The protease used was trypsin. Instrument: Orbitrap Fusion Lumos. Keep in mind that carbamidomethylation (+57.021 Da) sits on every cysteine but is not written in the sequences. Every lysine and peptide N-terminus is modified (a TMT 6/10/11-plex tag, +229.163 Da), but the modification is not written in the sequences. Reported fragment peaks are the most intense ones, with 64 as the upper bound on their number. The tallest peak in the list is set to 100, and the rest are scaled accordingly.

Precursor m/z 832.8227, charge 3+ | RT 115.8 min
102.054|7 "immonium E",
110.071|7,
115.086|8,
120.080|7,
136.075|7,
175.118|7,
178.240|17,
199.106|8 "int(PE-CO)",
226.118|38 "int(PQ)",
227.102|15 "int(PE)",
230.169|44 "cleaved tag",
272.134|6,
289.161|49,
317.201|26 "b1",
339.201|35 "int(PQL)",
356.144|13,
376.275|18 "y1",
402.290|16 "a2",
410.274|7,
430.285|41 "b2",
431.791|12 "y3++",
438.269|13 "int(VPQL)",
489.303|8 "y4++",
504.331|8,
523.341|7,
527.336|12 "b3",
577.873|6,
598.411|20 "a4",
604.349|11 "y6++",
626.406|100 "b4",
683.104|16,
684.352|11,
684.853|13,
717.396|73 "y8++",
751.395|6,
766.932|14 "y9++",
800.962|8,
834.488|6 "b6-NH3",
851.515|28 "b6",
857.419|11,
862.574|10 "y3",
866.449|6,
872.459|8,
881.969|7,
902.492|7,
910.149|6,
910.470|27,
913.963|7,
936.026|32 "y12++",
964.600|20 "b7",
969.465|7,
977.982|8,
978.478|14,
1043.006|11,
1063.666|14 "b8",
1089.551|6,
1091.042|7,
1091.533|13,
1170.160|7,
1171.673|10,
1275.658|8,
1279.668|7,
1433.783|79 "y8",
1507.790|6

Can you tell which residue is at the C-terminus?
The residue is lysine (K).

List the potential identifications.
  SLPVPQLVPETEDEKK | high, 99%